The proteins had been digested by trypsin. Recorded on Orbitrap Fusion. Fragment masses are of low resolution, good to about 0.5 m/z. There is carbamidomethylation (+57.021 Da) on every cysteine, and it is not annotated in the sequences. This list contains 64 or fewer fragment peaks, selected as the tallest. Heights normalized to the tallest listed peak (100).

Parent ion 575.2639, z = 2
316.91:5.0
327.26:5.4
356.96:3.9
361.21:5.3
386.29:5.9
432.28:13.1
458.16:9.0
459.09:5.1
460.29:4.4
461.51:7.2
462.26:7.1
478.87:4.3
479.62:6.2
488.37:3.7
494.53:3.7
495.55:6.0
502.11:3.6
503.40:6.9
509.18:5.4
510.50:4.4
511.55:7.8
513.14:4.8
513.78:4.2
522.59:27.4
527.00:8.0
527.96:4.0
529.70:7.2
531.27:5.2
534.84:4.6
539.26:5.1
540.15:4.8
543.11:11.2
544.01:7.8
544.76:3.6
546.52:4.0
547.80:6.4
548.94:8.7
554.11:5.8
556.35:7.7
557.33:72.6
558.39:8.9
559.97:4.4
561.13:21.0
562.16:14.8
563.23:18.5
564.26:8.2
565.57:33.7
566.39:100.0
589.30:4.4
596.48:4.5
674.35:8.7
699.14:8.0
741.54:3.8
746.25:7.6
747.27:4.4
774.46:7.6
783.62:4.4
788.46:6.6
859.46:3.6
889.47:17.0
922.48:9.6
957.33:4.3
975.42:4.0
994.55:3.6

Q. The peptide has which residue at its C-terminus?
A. Arginine, written R.

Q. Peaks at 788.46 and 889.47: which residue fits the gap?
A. The observed gap, 101.01, agrees with the residue mass of threonine (T), 101.05.

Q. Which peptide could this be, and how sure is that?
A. EMTNLEDAAR
Estimated probability: 99%

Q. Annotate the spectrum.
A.
| m/z | ion |
|---|---|
| 566.39 | precursor-H2O^2+ |
| 561.13 | y5 |
| 889.47 | y8 |
| 432.28 | y4 |
| 458.16 | b4-H2O |
| 674.35 | y6 |
| 788.46 | y7 |
| 589.30 | b5 |
| 957.33 | b9-H2O |
| 975.42 | b9 |

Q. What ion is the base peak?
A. The peak at m/z 566.39 comes from precursor-H2O^2+, that is, the whole peptide after loss of water.